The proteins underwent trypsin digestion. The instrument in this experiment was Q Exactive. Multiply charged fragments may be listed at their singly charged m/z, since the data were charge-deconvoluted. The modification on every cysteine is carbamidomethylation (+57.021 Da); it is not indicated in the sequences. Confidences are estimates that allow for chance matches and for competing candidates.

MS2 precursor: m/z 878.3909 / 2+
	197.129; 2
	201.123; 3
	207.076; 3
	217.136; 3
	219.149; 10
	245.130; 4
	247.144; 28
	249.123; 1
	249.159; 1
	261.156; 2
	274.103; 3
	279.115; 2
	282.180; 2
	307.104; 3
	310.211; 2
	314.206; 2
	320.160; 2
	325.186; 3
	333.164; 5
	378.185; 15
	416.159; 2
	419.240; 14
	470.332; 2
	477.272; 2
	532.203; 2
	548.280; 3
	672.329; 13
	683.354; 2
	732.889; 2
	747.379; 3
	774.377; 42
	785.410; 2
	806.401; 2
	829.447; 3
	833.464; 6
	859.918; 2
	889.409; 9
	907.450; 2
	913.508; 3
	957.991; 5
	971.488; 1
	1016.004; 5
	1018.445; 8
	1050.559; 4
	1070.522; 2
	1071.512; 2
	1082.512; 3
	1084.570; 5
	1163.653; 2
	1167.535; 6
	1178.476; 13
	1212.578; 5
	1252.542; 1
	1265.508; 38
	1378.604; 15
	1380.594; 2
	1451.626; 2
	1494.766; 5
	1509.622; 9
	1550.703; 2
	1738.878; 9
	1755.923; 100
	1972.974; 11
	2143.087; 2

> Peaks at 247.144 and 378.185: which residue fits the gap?
A residue mass of 131.040, that of methionine (M), matches the observed gap of 131.041.

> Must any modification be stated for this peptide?
No modifications to list.

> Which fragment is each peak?
y3 (419.240), y4 (548.280), y6 (774.377), y7 (889.409), y8 (1018.445), y9 (1178.476), y10 (1265.508), y11 (1378.604), y12 (1509.622), b2 (247.144), b3 (378.185), a2 (219.149), LS internal (201.123), ML-CO internal (217.136), ML internal (245.130), FM internal (279.115)

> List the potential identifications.
VFMLSCEDPEEPFR (confidence 99%)

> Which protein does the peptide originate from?
Ubiquitin carboxyl-terminal hydrolase 47 C-terminal domain-containing protein (NEMVEDRAFT_v1g223984, A7T8Z5), residues 97 to 110.

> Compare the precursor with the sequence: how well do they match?
m/z (calc) = 878.3895; error = +1.6 ppm.